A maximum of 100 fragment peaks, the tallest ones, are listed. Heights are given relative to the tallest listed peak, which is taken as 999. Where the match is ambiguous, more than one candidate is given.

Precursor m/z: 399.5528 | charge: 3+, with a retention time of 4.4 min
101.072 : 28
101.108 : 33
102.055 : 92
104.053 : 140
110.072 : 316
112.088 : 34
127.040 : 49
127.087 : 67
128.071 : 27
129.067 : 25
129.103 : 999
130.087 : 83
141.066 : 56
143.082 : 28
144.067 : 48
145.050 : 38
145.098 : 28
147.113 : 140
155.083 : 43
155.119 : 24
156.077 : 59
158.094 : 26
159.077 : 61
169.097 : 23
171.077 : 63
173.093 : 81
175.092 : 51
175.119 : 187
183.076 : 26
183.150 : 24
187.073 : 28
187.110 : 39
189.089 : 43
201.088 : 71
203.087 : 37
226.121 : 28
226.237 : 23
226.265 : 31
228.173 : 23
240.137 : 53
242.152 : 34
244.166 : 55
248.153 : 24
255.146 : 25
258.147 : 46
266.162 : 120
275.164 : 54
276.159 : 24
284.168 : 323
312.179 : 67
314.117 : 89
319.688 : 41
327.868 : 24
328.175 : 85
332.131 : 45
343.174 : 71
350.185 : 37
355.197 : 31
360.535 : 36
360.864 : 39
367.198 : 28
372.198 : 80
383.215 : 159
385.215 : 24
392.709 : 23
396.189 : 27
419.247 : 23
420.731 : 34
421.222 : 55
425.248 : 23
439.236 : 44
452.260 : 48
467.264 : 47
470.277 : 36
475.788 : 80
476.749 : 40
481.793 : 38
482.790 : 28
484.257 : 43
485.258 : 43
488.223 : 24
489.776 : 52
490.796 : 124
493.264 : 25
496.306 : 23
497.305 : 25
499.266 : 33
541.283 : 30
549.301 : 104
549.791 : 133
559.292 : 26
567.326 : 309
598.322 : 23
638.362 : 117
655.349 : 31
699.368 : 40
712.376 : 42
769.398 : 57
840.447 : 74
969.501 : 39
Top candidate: VKEAMAPK(+58.01)HK
Estimated probability: 75%
Measured neutral mass: 1195.637 Da
Interpreted peaks:
147.113: y1
284.168: y2
470.277: y3
567.326: y4
638.362: y5
319.688: y5++
769.398: y6
385.215: y6++
840.447: y7
420.731: y7++
969.501: y8
485.258: y8++
549.301: y9++
228.173: b2
559.292: b5
129.103: y1-H2O
130.087: y1-NH3
266.162: y2-H2O
541.283: b5-H2O
355.197: b7-H2O++
314.117: internal EAM-H2O
332.131: internal EAM
421.222: internal PK(+58.01)H
101.108: imm(K)
102.055: imm(E)
104.053: imm(M)
110.072: imm(H)

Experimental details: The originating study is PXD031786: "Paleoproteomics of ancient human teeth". organism=Homo sapiens. Recorded for this sample: material: ancient tooth. The enzyme used for digestion was trypsin. Data acquired on Orbitrap Exploris 480.